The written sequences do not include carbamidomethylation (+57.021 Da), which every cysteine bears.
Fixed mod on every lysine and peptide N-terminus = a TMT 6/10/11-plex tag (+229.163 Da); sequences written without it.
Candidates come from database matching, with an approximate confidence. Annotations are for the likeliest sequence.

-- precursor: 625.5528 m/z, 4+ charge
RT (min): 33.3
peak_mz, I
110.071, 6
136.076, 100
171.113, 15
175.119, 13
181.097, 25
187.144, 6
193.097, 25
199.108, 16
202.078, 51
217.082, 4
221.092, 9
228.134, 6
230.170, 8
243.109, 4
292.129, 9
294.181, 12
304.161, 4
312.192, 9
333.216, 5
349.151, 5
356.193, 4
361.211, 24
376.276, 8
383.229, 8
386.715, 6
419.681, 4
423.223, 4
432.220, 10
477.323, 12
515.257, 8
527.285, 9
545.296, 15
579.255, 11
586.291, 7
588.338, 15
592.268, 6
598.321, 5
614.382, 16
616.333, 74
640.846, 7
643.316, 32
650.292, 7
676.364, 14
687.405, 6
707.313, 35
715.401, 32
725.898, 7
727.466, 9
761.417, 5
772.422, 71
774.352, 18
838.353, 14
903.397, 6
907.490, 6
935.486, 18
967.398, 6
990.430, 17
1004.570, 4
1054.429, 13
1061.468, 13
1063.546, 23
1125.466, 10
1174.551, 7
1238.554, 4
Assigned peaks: 175.119 (y1), 304.161 (y2), 432.220 (y3), 579.255 (y4), 650.292 (y5), 707.313 (y6), 838.353 (y7), 419.681 (y7++), 967.398 (y8), 1054.429 (y9), 1125.466 (y10), 1238.554 (y11), 361.211 (b1), 545.296 (b3), 616.333 (b4), 715.401 (b5), 772.422 (b6), 935.486 (b7), 1063.546 (b8), 515.257 (y4-CH4SO), 586.291 (y5-CH4SO), 643.316 (y6-CH4SO), 903.397 (y8-CH4SO), 990.430 (y9-CH4SO), 1061.468 (y10-CH4SO), 1174.551 (y11-CH4SO), 774.352 (y14-NH3++), 527.285 (b3-H2O), 598.321 (b4-H2O), 333.216 (a1), 588.338 (a4), 687.405 (a5), 907.490 (a7), 171.113 (internal AV), 181.097 (internal PT-H2O), 193.097 (internal GY-CO), 199.108 (internal PT), 217.082 (internal SE), 221.092 (internal GY), 228.134 (internal AVG), 292.129 (internal YQ), 294.181 (internal PTL-H2O), 312.192 (internal PTL), 349.151 (internal GYQ), 383.229 (internal PTLA), 136.076 (imm. Y), 230.170 (tag ion)
Best candidate: MPSAVGYQPTLASEMGAM(ox)QER, 99%
Molecular formula: C102[13C]4H172N27[15N]O35S3
Calculated mass: 2498.1807 Da
Error: +0.6 ppm
Cleavages seen: 18 of 20
Measured neutral mass: 2498.182 Da

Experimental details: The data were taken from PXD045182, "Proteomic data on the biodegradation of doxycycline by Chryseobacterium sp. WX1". Taxonomy: Chryseobacterium sp. P567. Digestion of the proteins employed trypsin. Measured on Orbitrap Exploris 480 (HCD).